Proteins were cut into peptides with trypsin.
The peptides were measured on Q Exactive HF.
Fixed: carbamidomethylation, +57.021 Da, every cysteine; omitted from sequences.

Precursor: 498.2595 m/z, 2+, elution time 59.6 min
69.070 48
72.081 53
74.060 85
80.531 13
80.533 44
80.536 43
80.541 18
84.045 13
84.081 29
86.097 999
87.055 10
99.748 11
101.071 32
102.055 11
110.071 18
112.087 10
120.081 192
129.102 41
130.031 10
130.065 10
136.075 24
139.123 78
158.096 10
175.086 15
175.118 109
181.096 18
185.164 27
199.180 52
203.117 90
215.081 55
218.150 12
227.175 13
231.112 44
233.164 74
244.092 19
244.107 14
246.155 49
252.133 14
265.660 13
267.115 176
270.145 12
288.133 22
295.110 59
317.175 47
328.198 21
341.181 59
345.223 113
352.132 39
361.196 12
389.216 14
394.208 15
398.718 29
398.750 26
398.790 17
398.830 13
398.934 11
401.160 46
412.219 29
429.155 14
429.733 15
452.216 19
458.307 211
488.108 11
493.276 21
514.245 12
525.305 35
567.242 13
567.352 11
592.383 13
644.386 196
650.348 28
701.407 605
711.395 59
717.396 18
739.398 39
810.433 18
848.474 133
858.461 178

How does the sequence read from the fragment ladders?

The precursor, m/z 498.2595 with charge state 2+, has neutral mass 994.504 Da.

y-ion series, C-terminus onward, starting at 19.018 (water plus a proton):
y1 175.118: +156.100 = R
y2 246.155: +71.037 = A
y3 345.223: +99.068 = V
y4 458.307: +113.084 = L/I
y5 644.386: +186.079 = W
y6 701.407: +57.021 = G
y7 848.474: +147.067 = F
Last y -> MH+ (whole peptide): 147.04 = M(+15.99)

Reading the b ions from the N-terminus, with a proton (1.007) as the start:
b2 295.110: +294.103 = a gap, perhaps F + M(+15.99), or M + Y
b3 352.132: +57.022 = G

Record: peptide M[Oxidation]FGWLVAR, matched; mass 994.506 Da, calculated. Note that the steps do not separate L from I.

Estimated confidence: very strong
Annotation:
imm V: 72.081
imm L/I: 86.097
imm R-NH3: 112.087
imm F: 120.081
y1+: 175.118
b2-CH4SO+: 231.112
internal-GW: 244.107
y2+: 246.155
a2+: 267.115
b3-CH4SO+: 288.133
b2+: 295.110
y3-NH3+: 328.198
y3+: 345.223
b3+: 352.132
y4+: 458.307
y5+: 644.386
y6+: 701.407
y7+: 848.474